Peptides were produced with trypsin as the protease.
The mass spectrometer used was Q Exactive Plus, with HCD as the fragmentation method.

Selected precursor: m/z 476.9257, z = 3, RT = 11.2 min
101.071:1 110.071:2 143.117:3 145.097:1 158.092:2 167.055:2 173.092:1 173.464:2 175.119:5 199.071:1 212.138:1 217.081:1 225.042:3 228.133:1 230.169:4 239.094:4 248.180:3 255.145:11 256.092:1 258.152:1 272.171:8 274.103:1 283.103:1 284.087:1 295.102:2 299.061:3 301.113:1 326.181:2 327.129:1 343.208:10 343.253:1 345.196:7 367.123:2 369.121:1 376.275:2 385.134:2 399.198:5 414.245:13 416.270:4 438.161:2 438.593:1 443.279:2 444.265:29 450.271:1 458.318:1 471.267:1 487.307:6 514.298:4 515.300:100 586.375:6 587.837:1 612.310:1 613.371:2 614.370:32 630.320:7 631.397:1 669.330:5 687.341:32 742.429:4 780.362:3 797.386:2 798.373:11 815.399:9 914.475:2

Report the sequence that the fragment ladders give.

Neutral mass 1427.755 Da (precursor m/z 476.9257, 3+).

Starting from water plus a proton (19.018), the y series reads from the C-terminus:
y1 175.119: +156.101 = R
y2 272.171: +97.052 = P
y3 343.208: +71.037 = A
y4 414.245: +71.037 = A
y6 630.320: +216.075 = a mass that would fit D + T, or E + S
y7 687.341: +57.021 = G
y8 815.399: +128.058 = Q
Mass difference, last y ion to MH+: 613.36 = unidentified residues

b series, N-terminal residue first, counted from a proton (1.007):
b1 345.196: +344.189 = D with the terminal +229.16
b2 444.265: +99.069 = V
b3 515.300: +71.035 = A
b4 614.370: +99.070 = V
b5 742.429: +128.059 = Q
b7 914.475: +172.046 = a mass that would fit D + G

The complement of y 630.320 lies 115.03 from b 914.475: D
The complement of y 414.245 lies 101.05 from b 914.475: T

The peptide that matches is (+229.16)-DVAVQGDTAAPR, with a calculated mass of 1427.757 Da.

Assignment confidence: 0.99
Peak assignments:
immonium Q	101.071
int(TA-CO)	145.097
y1-NH3	158.092
int(TA)	173.092
y1	175.119
int(DT-H2O)	199.071
int(DT)	217.081
int(VQ)	228.133
cleaved tag	230.169
y2-NH3	255.145
int(GDT-H2O)	256.092
y5(2+)	258.152
y2	272.171
int(GDT)	274.103
int(QGD)	301.113
y3-NH3	326.181
y3	343.208
b1	345.196
y8-H2O(2+)	399.198
y4	414.245
a2	416.270
b2	444.265
a3	487.307
b3	515.300
a4	586.375
y6-H2O	612.310
b4	614.370
y6	630.320
y7-H2O	669.330
y7	687.341
b5	742.429
y8-H2O	797.386
y8-NH3	798.373
y8	815.399
b7	914.475